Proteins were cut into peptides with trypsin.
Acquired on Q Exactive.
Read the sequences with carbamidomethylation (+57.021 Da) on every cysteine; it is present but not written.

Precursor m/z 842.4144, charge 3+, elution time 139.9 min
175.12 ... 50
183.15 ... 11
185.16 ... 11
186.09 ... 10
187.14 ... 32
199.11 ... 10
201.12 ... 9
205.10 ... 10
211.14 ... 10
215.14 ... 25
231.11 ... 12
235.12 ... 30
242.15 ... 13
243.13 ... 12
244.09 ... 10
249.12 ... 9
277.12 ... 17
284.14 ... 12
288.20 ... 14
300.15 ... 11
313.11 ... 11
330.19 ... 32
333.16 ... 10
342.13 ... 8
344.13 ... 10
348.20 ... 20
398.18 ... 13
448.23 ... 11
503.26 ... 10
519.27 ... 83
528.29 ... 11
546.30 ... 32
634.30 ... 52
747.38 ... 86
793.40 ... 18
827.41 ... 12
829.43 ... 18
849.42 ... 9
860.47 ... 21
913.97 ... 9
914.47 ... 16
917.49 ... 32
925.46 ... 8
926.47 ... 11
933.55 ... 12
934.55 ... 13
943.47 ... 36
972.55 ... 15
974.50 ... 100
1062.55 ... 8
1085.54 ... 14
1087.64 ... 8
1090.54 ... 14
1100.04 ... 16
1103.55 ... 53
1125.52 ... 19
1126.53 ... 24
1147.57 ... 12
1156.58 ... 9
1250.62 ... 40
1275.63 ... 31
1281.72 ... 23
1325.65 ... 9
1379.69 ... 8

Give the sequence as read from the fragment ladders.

The precursor has m/z 842.4144 and charge 3+, which gives a neutral mass of 2524.221 Da.

y ions in order from the C-terminus, measured from water plus a proton (19.018):
y1 175.12: +156.10 = R
y2 288.20: +113.08 = L/I
y3 448.23: +160.03 = C(+57.02)
y4 519.27: +71.04 = A
y5 634.30: +115.03 = D
y6 747.38: +113.08 = L/I
y7 860.47: +113.09 = L/I
y8 917.49: +57.02 = G
y9 974.50: +57.01 = G
y10 1103.55: +129.05 = E
y11 1250.62: +147.07 = F
From: last y ion; to: whole peptide (MH+); difference: 1274.61 = residues left unassigned

b ions: N-terminus first, starting mass one proton (1.007):
b2 235.12: +234.11 = tentatively A + Y, or F + S, or H + P, order unknown
b3 348.20: +113.08 = L/I
b5 546.30: +198.10 = tentatively P + T, order unknown
b7 829.43: +283.13 = tentatively P + W, order unknown
b8 943.47: +114.04 = N
b9 1090.54: +147.07 = F
b10 1147.57: +57.03 = G
b11 1275.63: +128.06 = Q

Sequence with mass gaps: (234.11 Da)L(198.10 Da)(283.13 Da)NFGQFEGGLLDACLR. L is written for L/I.

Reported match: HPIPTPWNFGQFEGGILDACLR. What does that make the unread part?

HP weighs 234.112, for the gap of 234.11.
PT weighs 198.100, for the gap of 198.10.
PW weighs 283.132, for the gap of 283.13.
The peptide's calculated mass is 2524.232 Da.

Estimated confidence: firm, 99%
Ion assignments:
175.12  y(1) +R
288.20  y(2) +L
448.23  y(3) +C
519.27  y(4) +A
634.30  y(5) +D
747.38  y(6) +L
860.47  y(7) +I
917.49  y(8) +G
974.50  y(9) +G
1103.55  y(10) +E
1250.62  y(11) +F
235.12  b(2) +HP
348.20  b(3) +I
546.30  b(5) +PT
829.43  b(7) +PW
943.47  b(8) +N
1090.54  b(9) +F
1147.57  b(10) +G
1275.63  b(11) +Q
1085.54  y(10)-H2O
330.19  b(3)-H2O
528.29  b(5)-H2O
925.46  b(8)-H2O
1062.55  a(9)
183.15  PI-CO internal
186.09  GQ internal
199.11  PT internal
205.10  FG internal
211.14  PI internal
244.09  EGG internal
249.12  FE-CO internal
277.12  FE internal
284.14  PW internal
300.15  LDA internal
333.16  FGQ internal
398.18  PWN internal